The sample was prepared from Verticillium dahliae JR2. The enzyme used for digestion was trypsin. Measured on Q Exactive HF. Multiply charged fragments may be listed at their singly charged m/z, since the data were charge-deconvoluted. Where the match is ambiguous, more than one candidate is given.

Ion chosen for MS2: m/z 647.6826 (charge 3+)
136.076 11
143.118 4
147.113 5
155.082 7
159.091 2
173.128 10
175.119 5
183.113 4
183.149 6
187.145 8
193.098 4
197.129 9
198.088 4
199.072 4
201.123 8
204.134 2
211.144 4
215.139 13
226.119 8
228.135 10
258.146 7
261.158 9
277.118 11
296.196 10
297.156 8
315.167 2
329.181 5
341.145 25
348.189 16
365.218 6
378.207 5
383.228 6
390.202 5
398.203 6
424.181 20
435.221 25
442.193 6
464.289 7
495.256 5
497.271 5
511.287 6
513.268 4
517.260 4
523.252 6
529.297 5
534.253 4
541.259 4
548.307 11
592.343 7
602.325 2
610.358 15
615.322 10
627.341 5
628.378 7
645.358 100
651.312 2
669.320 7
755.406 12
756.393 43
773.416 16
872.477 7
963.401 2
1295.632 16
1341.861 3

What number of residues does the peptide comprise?
The peptide has 20 residues.

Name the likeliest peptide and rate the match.
#1 LTVQSVPGADTVQPLSSGGK (0.99)

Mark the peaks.
147.113 -> y1 +K; 204.134 -> y2 +G; 261.158 -> y3 +G; 348.189 -> y4 +S; 435.221 -> y5 +S; 548.307 -> y6 +L; 645.358 -> y7 +P; 773.416 -> y8 +Q; 872.477 -> y9 +V; 215.139 -> b2 +LT; 529.297 -> b5 +VQS; 628.378 -> b6 +V; 627.341 -> y7-H2O; 755.406 -> y8-H2O; 756.393 -> y8-NH3; 378.207 -> y8-H2O^2+; 197.129 -> b2-H2O; 296.196 -> b3-H2O; 511.287 -> b5-H2O; 610.358 -> b6-H2O; 187.145 -> a2; 155.082 -> PG internal; 173.128 -> TV-CO internal; 183.113 -> TV-H2O internal; 183.149 -> PL-CO internal; 201.123 -> TV internal; 211.144 -> PL internal; 226.119 -> QP internal; 228.135 -> VQ internal; 297.156 -> VQS-H2O internal; 315.167 -> VQS internal; 329.181 -> TVQ internal; 341.145 -> PGAD internal; 442.193 -> PGADT internal; 541.259 -> PGADTV internal

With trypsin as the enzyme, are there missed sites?
Count: 0.